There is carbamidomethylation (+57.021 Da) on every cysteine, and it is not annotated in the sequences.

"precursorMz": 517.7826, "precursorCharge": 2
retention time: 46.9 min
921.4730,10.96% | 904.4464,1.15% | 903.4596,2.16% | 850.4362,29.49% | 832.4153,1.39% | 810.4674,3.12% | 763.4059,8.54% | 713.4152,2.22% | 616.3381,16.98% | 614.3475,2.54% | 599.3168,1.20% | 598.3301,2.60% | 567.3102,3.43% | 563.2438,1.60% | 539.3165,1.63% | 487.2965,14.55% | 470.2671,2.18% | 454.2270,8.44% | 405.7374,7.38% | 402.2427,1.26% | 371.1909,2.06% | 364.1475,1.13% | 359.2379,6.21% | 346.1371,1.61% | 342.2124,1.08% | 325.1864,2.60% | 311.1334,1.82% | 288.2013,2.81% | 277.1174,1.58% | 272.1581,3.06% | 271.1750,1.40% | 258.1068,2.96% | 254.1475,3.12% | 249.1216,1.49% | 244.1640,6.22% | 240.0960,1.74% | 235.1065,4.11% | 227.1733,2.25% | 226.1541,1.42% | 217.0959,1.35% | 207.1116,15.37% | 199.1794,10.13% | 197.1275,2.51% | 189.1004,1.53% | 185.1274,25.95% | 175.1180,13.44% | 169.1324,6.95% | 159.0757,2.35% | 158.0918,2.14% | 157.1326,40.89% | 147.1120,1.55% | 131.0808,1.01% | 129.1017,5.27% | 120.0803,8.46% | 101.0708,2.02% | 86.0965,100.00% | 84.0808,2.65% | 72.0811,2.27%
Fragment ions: Imm-L/I 86.0965, Imm-Q 101.0708, Imm-F 120.0803, int(AS-28) 131.0808, a2 157.1326, y1-17 158.0918, int(AS) 159.0757, y1 175.1180, b2 185.1274, int(SF-28) 207.1116, int(SF-18) 217.0959, int(SF) 235.1065, int(EQ-18) 240.0960, a3 244.1640, int(FE-28) 249.1216, b3-18 254.1475, int(EQ) 258.1068, y2-17 271.1750, b3 272.1581, int(FE) 277.1174, y2 288.2013, y3-17 342.2124, int(SFE-18) 346.1371, y3 359.2379, int(SFE) 364.1475, y4-17 470.2671, y4 487.2965, y5-18 598.3301, y5-17 599.3168, y5 616.3381, y6 763.4059, y7 850.4362, y8-18 903.4596, y8-17 904.4464, y8 921.4730
Leading candidate: LASFEQALR
Reliability: near certain
Not ruled out: n/a
Modifications: none
Theoretical neutral mass: 1033.5556 Da
Mass error: -4.8 ppm
Backbone bonds with an ion: 8 of 8
Source protein: Pyruvoyl-dependent arginine decarboxylase AaxB (pdaD, A0A0K2GIA2)
Position in protein: 19-27
Organism: Nitrospira moscoviensis
Residues whose order the peaks leave open: none

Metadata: The sample analysed here came from Nitrospira moscoviensis. Sample conditions: run type: fraction series; strain: M-1; genome: NZ_CP011801.1; material: cells; medium: NOB mineral salts medium with nitrite; setting: membrane bioreactor, steady state; extract: soluble protein fraction, high pH reversed-phase fractionated; fraction: high pH fraction 5. Proteolysis was carried out with trypsin. The instrument was Q Exactive.